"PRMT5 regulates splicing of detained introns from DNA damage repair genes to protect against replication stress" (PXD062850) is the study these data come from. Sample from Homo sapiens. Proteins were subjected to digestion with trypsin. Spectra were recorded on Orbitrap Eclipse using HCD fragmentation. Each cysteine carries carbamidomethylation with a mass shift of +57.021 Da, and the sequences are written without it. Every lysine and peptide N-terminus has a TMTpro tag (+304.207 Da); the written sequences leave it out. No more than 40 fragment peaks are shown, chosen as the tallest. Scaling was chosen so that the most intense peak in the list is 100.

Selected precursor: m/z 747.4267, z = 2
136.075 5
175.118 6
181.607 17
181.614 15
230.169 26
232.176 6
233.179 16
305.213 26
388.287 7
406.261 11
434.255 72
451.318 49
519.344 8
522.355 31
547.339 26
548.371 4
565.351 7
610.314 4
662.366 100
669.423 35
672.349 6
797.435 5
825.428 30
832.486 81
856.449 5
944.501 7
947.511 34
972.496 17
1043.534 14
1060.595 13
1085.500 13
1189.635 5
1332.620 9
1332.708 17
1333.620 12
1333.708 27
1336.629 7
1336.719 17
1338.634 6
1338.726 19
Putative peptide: ELDYFAK (confident, 99%)
Chemical formula: C58[13C]14H110N10[15N]4O19 | Theoretical neutral mass: 1492.8423 Da | Precursor mass error: -2.3 ppm | Explained intensity: 69% | Bonds covered: 6 of 6 | Protein match: Phosphoglycerate kinase 2 (PGK2, P07205) | Protein positions: 193-199 | Species: Homo sapiens
Ion assignments: {"451.32": "y1", "522.36": "y2", "669.42": "y3", "832.49": "y4", "947.51": "y5", "1060.60": "y6", "434.26": "b1", "547.34": "b2", "662.37": "b3", "825.43": "b4", "972.50": "b5", "1043.53": "b6", "406.26": "a1", "519.34": "a2", "797.44": "a4", "944.50": "a5", "136.08": "imm Y", "305.21": "whole tag"}